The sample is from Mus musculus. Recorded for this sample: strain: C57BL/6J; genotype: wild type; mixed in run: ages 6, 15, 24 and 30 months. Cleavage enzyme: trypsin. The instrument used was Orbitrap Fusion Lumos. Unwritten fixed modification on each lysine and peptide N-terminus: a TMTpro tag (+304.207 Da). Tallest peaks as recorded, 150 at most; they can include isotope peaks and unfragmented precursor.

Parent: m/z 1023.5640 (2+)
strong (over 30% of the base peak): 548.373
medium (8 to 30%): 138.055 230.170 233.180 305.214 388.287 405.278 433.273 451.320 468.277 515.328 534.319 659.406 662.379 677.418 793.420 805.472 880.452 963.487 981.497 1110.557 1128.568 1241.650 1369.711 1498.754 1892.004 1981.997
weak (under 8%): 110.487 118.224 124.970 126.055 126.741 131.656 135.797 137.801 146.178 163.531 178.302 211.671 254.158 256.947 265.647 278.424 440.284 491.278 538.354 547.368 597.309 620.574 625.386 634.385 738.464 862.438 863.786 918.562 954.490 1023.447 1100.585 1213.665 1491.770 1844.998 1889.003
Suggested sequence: QTQMSTFIQEPK
Estimated confidence: 0.99
Could also be: -
Mods: only the fixed ones | Molecular formula: C78[13C]14H150N18[15N]4O27S | Mass error: +1.1 ppm | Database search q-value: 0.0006 | Taxon: Mus musculus | Specificity: one end was not made by the enzyme
Labelled peaks: 548.373 y_2; 433.273 b_1; 305.214 whole tag; 451.320 y_1; 662.379 b_3; 1241.650 b_8; 1498.754 b_10; 1128.568 b_7; 793.420 b_4; 963.487 b_6-H2O; 1110.557 b_7-H2O; 1369.711 b_9; 981.497 b_6; 677.418 y_3; 805.472 y_4; 880.452 b_5; 405.278 a_1; 659.406 y_3-H2O; 534.319 b_2; 918.562 y_5; 634.385 a_3; 862.438 b_5-H2O